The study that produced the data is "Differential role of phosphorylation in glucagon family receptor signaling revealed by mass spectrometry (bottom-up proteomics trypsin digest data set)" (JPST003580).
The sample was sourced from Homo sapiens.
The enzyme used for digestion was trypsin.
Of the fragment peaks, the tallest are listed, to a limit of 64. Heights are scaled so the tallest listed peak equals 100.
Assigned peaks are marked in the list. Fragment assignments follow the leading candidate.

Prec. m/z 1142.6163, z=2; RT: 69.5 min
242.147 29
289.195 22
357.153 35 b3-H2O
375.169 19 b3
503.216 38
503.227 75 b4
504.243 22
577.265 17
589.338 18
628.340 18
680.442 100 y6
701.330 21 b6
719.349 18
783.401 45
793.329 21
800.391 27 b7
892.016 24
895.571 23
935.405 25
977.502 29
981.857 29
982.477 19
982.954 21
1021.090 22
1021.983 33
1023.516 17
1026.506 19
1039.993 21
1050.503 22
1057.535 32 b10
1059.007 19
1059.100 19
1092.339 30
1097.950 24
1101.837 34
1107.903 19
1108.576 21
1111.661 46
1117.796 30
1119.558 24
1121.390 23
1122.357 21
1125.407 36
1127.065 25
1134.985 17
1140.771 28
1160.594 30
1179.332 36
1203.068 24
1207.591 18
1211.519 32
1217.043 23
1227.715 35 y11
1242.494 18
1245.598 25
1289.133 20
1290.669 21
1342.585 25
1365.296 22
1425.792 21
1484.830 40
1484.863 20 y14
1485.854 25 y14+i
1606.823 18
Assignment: (cam)-MSVQPTVSLGGFEITPPVVLR
Estimated confidence: uncertain, 40%
Not ruled out: another sequence or form [uncertain, 60%]
Measured neutral mass: 2283.218 Da